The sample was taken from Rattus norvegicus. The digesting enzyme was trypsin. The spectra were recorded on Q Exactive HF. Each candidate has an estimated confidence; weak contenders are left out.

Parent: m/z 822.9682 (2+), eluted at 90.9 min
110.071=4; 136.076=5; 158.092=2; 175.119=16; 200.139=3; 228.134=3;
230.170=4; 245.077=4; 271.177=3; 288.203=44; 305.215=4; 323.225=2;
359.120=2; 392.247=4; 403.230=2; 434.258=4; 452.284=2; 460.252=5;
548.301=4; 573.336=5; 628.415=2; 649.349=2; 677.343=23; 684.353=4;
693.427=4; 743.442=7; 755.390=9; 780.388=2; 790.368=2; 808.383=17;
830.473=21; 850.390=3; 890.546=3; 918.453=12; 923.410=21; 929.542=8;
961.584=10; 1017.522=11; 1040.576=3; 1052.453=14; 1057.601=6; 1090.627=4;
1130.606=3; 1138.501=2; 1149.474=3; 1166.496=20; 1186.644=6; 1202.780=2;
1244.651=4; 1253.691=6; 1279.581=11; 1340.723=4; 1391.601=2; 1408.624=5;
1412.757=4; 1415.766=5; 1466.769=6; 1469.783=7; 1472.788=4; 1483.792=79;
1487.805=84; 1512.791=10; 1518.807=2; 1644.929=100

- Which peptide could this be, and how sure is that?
  [TMTpro]-SYEAYVLNIIR (high)

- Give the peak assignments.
  * 136.076 = Y immonium
* 158.092 = y_1-NH3
* 175.119 = y_1
* 271.177 = y_2-NH3
* 288.203 = y_2
* 305.215 = whole tag
* 392.247 = b_1
* 628.415 = y_5
* 684.353 = b_3
* 755.390 = b_4
* 890.546 = y_7
* 918.453 = b_5
* 961.584 = y_8
* 1017.522 = b_6
* 1090.627 = y_9
* 1130.606 = b_7
* 1244.651 = b_8
* 1253.691 = y_10
* 1644.929 = precursor

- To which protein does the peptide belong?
  Sodium/potassium-transporting ATPase subunit beta-1 (Atp1b1, P07340), residues 97 to 107.

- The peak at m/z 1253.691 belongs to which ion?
  m/z: 1253.691 | Ion: y_10 | Description: the last 10 residues (YEAYVLNIIR), charge 1+